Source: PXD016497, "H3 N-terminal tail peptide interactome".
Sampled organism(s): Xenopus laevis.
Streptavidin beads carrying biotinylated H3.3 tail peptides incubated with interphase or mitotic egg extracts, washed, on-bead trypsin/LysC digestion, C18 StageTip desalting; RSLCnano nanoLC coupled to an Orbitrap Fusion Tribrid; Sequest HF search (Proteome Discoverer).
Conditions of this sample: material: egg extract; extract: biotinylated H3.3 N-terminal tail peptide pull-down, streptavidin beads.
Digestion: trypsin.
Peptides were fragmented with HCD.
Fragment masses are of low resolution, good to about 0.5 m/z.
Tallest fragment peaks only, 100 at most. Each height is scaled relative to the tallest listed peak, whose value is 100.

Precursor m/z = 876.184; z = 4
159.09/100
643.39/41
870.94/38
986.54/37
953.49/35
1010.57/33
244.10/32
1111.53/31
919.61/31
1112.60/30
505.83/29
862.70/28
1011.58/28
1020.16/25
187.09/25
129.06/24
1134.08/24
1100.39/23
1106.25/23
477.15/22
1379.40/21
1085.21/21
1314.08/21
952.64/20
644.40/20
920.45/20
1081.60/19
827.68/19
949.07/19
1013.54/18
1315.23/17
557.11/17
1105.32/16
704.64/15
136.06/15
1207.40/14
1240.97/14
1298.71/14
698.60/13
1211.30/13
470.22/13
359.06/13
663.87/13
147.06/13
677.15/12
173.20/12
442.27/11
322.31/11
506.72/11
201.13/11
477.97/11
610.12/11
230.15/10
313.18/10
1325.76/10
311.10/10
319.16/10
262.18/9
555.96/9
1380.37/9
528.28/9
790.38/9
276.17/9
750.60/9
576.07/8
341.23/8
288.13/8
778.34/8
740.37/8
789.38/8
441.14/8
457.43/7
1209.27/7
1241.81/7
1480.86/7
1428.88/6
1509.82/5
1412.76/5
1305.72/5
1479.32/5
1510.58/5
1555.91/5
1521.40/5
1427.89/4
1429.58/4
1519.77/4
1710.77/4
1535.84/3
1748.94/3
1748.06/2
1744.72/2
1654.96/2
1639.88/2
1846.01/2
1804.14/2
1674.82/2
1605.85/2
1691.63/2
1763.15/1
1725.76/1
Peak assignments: {"a2": 159.09, "b2": 187.09, "b3": 244.10, "y2": 262.18, "y3": 319.16, "y6++": 322.31, "b4": 359.06, "y11++": 505.83, "y5-H2O": 528.28, "y6": 643.39, "y6 isotope": 644.40, "y25+++": 789.38, "y10": 953.49, "y30+++": 986.54, "y11": 1010.57, "y22++": 1020.16, "y12": 1111.53, "y24++": 1134.08, "y26++": 1240.97, "y27-H2O++": 1305.72, "y14": 1325.76, "y28++": 1379.40, "y29++": 1428.88, "y30++": 1479.32}
Candidate peptides:
* SVGDGETVEFDVVEGEKGAEAAN(deam)VTGPGGVPVKGSR (0.70)
* SVGDGETVEFDVVEGEKGAEAANVTGPGGVPVKGSR at M+1 (0.15)